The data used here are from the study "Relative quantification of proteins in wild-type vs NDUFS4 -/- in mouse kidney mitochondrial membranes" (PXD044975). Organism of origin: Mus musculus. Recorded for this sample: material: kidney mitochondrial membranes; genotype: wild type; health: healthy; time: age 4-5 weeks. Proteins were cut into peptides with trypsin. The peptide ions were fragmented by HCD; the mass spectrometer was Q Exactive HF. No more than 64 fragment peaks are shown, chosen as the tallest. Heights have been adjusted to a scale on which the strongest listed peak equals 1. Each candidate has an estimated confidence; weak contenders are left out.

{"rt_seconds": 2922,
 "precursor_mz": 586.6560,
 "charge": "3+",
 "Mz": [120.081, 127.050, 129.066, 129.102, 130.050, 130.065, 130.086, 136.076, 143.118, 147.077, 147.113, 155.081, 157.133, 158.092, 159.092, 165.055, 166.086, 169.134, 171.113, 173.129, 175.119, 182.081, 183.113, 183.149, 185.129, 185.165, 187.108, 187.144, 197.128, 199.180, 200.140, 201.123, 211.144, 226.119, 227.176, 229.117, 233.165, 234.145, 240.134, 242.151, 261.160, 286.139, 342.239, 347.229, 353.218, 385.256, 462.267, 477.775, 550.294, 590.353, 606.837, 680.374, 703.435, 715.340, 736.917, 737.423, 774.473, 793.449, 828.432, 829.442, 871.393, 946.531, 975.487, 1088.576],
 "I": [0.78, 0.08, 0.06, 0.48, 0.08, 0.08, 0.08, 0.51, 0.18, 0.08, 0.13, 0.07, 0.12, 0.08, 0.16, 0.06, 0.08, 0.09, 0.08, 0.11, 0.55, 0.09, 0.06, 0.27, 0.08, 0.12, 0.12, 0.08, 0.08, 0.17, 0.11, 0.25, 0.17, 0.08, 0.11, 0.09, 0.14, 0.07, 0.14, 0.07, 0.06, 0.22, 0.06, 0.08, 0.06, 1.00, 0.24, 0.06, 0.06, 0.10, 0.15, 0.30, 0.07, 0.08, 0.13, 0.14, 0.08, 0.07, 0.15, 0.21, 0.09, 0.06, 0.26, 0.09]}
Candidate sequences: {"GDLLFLTNRVEDPIR": "almost certain, 99%"}
Monoisotopic mass: 1756.9472 Da
Bonds covered: 7 of 14
Source protein: Signal peptidase complex catalytic subunit SEC11A (Sec11a, Q9R0P6)
Residues: 64-78
Protein's organism: Mus musculus
Measured neutral mass: 1756.946 Da
Annotation: 175.119 is y1 +R | 385.256 is y3 +PI | 550.294 is y9++ | 606.837 is y10++ +L | 680.374 is y11++ +F | 736.917 is y12++ +L | 793.449 is y13++ +L | 286.139 is b3 +GDL | 158.092 is y1-NH3 | 120.081 is immonium F | 737.423 is y12++ iso1